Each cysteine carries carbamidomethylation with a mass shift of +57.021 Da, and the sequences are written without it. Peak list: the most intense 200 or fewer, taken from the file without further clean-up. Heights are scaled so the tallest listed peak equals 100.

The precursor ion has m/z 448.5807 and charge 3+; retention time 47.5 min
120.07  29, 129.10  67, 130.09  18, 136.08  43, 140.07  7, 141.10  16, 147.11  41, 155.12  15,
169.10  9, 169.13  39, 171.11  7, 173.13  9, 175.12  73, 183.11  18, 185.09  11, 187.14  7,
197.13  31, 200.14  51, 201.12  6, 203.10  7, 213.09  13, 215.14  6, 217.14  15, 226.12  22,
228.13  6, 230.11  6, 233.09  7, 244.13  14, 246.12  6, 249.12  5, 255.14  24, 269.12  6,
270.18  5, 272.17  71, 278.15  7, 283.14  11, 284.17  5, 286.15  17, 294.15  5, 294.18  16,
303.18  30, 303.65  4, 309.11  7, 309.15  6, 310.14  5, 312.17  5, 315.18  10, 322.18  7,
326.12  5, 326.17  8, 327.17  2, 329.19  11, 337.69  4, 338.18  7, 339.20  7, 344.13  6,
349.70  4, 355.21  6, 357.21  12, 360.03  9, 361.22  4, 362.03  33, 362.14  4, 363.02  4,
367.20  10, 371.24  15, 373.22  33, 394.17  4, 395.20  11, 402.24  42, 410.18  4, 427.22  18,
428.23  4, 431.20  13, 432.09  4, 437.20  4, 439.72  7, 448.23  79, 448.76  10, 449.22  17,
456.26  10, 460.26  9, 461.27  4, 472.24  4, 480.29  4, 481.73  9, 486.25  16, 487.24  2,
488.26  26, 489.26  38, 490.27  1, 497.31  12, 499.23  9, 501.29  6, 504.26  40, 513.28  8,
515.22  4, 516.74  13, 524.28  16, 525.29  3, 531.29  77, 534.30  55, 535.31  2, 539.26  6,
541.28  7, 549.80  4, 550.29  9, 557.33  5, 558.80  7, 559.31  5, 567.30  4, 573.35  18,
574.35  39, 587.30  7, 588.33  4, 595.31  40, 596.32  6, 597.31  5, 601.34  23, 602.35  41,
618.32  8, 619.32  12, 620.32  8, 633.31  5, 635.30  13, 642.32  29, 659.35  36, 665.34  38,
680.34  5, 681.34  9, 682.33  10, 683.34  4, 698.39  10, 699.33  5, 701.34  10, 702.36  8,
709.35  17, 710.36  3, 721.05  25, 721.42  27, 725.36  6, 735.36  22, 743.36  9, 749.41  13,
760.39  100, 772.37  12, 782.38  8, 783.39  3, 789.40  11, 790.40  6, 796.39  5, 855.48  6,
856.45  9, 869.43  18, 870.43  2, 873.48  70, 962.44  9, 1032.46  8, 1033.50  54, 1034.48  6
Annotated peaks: 760.39 y6; 531.29 y4; 175.12 y1; 873.48 y7; 200.14 a2; 402.24 y3; 659.35 y5; 303.18 y2; 642.32 y5-NH3; 286.15 y2-NH3; 357.21 int(IDK); 856.45 y7-NH3; 550.29 y9-NH3++; 558.80 y9++; 228.13 b2; 501.29 y8++; 549.80 y9-H2O++; 472.24 int(LTQE)
Proposed peptide: NIDKLTQEVQR
How sure: very strong
Molecular formula: C56H98N18O20
Theoretical neutral mass: 1342.7205 Da
Precursor error: -0.2 ppm
Explained intensity: 23%
Cleavages seen: 9 of 10
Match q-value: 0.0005
From protein: Cilia- and flagella-associated protein 58 central coiled coil domain-containing protein (g.34947, A0A1B6ES40)
Protein positions: 114-124
Observed mass: 1342.720 Da

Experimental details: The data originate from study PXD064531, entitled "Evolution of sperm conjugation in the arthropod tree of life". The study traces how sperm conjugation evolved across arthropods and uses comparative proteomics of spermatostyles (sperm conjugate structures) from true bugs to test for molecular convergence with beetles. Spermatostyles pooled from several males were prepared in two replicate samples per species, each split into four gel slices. Conditions of this sample: organism: Cuerna striata; material: spermatostyles (pooled from several males); extract: SDS-PAGE gel slice, in-gel tryptic digest; fraction: gel slice 2. Enzyme: trypsin. The mass spectrometer used for acquisition was Orbitrap Fusion Lumos.